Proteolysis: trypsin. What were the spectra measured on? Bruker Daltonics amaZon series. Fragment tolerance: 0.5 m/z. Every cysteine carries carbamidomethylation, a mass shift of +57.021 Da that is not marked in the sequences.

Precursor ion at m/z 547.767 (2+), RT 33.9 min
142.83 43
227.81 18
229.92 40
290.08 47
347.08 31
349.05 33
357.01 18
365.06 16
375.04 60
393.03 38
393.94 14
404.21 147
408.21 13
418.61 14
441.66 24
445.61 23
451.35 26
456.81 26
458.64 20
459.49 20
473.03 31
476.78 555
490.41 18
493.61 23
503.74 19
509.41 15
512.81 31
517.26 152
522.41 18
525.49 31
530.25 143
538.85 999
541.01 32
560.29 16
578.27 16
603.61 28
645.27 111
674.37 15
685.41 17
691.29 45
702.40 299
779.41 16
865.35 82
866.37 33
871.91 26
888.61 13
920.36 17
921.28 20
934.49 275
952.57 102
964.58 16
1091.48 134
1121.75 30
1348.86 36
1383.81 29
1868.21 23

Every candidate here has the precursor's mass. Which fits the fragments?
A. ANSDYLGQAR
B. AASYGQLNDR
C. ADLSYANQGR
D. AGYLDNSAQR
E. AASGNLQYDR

Candidate B.

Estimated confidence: very strong
Annotation:
- 290.08: y2
- 404.21: y3
- 517.26: y4
- 645.27: y5
- 702.40: y6
- 865.35: y7
- 952.57: y8
- 476.78: y8 2+
- 142.83: b2
- 229.92: b3
- 393.03: b4
- 578.27: b6
- 691.29: b7
- 920.36: b9
- 934.49: y8-H2O
- 375.04: b4-H2O
- 560.29: b6-H2O
- 538.85: p-H2O 2+
- 393.94: b4 isotope
- 866.37: y7 isotope